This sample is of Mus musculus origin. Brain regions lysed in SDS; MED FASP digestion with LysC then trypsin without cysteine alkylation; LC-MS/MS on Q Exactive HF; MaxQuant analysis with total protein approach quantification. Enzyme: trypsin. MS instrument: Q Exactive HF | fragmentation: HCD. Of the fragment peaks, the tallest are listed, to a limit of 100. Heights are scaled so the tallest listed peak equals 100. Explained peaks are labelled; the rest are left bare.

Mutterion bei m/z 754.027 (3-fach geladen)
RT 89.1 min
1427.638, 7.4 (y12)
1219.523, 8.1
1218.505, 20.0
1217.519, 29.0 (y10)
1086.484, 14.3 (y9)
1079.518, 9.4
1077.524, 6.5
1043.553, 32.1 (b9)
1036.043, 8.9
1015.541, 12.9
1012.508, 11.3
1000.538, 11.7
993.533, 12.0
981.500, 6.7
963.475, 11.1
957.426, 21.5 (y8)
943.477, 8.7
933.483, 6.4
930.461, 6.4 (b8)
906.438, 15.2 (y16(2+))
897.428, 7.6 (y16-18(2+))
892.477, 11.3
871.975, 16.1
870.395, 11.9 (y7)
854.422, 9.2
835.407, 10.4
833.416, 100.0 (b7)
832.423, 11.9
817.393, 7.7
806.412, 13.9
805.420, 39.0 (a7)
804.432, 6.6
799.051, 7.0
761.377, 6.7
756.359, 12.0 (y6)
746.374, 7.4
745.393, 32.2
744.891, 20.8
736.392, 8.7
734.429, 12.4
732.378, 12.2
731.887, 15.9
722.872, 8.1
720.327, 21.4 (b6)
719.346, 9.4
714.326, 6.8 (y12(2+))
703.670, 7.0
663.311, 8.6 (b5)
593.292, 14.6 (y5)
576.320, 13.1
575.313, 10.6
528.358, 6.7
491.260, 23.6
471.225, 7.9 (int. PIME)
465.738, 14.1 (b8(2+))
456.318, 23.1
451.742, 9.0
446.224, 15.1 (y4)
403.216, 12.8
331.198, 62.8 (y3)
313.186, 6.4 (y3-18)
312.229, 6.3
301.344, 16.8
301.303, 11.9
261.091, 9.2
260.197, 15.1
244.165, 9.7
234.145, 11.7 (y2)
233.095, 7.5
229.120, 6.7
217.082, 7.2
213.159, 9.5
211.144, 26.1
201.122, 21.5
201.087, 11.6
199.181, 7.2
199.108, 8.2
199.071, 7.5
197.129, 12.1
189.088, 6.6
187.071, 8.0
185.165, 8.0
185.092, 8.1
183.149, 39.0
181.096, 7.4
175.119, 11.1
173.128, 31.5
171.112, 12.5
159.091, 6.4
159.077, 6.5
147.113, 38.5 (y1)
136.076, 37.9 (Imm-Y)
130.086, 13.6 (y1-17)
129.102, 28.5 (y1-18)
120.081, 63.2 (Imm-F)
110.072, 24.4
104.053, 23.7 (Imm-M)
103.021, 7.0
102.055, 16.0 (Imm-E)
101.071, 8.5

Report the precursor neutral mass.
It comes to 2259.059 Da, via (m/z − 1.00728) × 3.

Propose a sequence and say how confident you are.
YREVN[Deamidated]GLPIMESNYFDPSK
Est. probability: 95%

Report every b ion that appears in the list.
b5, b6, b7, b8 and b9.

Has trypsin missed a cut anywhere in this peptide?
1 left uncut: after R2.

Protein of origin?
NADH dehydrogenase [ubiquinone] 1 beta subcomplex subunit 11, mitochondrial (Ndufb11, O09111), residues 126 to 144.

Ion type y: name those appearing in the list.
y1, y2, y3, y4, y5, y6, y7, y8, y9, y10, y12 and y16.